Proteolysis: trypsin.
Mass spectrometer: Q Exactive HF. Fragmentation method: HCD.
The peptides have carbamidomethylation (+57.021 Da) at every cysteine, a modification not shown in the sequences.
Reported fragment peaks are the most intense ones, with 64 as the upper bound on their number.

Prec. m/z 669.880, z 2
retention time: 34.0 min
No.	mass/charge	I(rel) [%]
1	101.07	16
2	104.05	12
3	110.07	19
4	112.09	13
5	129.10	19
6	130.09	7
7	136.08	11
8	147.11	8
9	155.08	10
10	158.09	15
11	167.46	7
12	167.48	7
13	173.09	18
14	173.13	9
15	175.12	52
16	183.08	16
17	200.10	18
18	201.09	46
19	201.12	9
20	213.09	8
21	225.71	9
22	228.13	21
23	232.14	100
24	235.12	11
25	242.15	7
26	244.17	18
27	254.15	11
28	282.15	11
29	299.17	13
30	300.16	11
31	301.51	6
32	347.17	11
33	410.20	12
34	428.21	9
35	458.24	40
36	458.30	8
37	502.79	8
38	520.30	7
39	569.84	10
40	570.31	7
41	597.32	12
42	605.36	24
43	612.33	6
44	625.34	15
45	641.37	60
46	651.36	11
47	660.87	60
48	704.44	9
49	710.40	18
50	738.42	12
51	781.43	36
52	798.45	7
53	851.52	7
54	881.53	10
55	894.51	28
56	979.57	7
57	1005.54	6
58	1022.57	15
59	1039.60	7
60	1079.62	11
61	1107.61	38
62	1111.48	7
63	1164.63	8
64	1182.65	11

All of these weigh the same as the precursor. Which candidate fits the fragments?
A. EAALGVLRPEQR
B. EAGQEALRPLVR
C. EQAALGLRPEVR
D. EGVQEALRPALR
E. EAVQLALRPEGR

Which one? E, EAVQLALRPEGR. The matched b and y ions number 6 for A, 6 for B, 3 for C, 3 for D and 15 for E.

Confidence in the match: 99%
Ion assignments: imm Q 101.07, imm R-NH3 112.09, y1-NH3+ 158.09, a2+ 173.09, y1+ 175.12, b2-H2O+ 183.08, b2+ 201.09, int(VQ) 228.13, y2+ 232.14, int(QL) 242.15, b3-H2O+ 282.15, int(AVQ) 299.17, b3+ 300.16, b4-H2O+ 410.20, b4+ 428.21, y4+ 458.24, y9++ 520.30, y10++ 569.84, y11++ 605.36, b6+ 612.33, parent-H2O++ 660.87, y6-NH3+ 710.40, y7-NH3+ 781.43, y7+ 798.45, b8+ 881.53, y8-NH3+ 894.51, y9-NH3+ 1022.57, y9+ 1039.60, a10+ 1079.62, b10+ 1107.61, b11+ 1164.63